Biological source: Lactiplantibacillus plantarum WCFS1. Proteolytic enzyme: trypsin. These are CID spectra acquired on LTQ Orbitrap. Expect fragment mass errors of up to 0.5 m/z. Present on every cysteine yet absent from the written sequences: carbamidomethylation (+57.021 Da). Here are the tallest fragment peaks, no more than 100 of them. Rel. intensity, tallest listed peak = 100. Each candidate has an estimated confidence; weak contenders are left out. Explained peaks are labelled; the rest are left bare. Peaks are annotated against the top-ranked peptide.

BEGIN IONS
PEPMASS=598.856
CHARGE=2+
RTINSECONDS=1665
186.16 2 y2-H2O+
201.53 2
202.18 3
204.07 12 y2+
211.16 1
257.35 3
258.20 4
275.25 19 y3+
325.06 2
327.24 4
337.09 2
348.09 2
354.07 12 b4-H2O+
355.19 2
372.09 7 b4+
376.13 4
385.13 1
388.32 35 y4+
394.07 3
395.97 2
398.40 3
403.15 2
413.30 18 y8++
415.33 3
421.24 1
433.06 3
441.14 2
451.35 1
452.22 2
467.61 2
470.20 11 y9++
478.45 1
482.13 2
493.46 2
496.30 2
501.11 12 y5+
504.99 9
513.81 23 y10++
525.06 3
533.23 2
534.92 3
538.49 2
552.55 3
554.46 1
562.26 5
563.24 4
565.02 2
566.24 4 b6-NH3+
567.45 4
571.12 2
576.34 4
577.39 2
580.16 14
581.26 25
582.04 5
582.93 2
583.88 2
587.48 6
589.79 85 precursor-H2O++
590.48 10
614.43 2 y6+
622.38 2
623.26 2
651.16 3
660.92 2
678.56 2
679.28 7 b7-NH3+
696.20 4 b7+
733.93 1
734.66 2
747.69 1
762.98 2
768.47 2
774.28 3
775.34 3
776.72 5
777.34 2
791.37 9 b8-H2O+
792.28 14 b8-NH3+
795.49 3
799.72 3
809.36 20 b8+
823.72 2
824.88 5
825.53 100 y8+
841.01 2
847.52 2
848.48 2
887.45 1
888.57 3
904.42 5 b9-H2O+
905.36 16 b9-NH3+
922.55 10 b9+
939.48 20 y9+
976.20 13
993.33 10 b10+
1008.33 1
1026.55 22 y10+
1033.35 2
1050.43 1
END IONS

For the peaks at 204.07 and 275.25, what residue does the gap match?
It works out to 71.18, which fits alanine (A) (residue mass 71.04).

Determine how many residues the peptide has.
Its length is 12 residues.

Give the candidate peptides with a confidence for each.
GLSNPNLIIAGK - 99%

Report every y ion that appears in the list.
y2, y3, y4, y5, y6, y8, y9 and y10.

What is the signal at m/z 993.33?
m/z 993.33: b10+, the first 10 residues (GLSNPNLIIA), charge 1+.

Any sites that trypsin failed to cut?
Zero missed sites.

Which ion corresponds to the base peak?
m/z 825.53, ion y8+, the last 8 residues (PNLIIAGK), charge 1+.